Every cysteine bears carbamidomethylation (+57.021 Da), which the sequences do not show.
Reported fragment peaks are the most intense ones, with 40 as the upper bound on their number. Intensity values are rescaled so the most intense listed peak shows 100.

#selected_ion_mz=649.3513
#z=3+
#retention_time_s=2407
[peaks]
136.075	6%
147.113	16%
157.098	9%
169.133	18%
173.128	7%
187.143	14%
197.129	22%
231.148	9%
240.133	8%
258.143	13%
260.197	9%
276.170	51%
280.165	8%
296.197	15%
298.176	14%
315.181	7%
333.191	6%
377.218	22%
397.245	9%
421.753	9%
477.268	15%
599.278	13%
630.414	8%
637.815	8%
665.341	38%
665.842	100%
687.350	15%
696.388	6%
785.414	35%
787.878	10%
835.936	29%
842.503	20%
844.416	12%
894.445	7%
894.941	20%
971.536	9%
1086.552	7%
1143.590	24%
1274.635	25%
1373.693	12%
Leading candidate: FKTPVVMGDEPDKEILK
P(correct): 0.99
Calculated mass: 1945.0231 Da
Mass error: +4.6 ppm
Matched intensity: 64%
Cleavages seen: 12 of 16
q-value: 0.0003
Measured neutral mass: 1945.032 Da
Fragment annotation:
147.113  y1
260.197  y2
187.143  y3++
630.414  y5
842.503  y7
421.753  y7++
971.536  y8
1086.552  y9
1143.590  y10
1274.635  y11
637.815  y11++
1373.693  y12
687.350  y12++
785.414  y14++
835.936  y15++
276.170  b2
377.218  b3
477.268  y8-H2O++
169.133  int(PV-CO)
197.129  int(PV)
240.133  int(KE-H2O)
258.143  int(KE)
280.165  int(TPV-H2O)
296.197  int(PVV)
298.176  int(TPV)
397.245  int(TPVV)
696.388  int(PDKEIL)

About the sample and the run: Protein cleavage by trypsin. The instrument in this experiment was Q Exactive HF.